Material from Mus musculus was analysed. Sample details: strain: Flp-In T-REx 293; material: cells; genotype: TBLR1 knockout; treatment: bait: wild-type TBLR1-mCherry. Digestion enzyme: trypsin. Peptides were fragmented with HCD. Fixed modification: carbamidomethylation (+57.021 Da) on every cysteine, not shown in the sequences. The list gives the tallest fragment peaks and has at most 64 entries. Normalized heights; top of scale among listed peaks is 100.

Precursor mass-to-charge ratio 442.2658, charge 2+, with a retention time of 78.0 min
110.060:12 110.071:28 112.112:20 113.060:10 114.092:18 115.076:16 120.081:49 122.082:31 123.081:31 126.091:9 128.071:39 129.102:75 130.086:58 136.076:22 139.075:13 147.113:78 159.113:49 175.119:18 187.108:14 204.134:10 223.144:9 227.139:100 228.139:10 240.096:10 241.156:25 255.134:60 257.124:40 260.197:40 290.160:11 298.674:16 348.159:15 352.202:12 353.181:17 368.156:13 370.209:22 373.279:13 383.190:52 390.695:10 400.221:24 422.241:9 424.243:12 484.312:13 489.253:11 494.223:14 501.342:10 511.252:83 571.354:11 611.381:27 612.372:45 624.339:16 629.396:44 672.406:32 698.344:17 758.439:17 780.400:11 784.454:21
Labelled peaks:
- 147.11: y1
- 260.20: y2
- 373.28: y3
- 501.34: y4
- 629.40: y5
- 758.44: y6
- 126.09: b1
- 255.13: b2
- 383.19: b3
- 511.25: b4
- 624.34: b5
- 129.10: y1-H2O
- 130.09: y1-NH3
- 484.31: y4-NH3
- 612.37: y5-NH3
- 494.22: b4-NH3
- 227.14: a2
- 257.12: int. QQ
- 370.21: int. QQI
Peptide candidates:
1) (+26.02)-VEQQILK (0.90)
Calculated mass: 882.5175 Da; Matched intensity: 53%; Bonds covered: 6 of 6; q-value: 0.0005; Residues the ladder does not order: none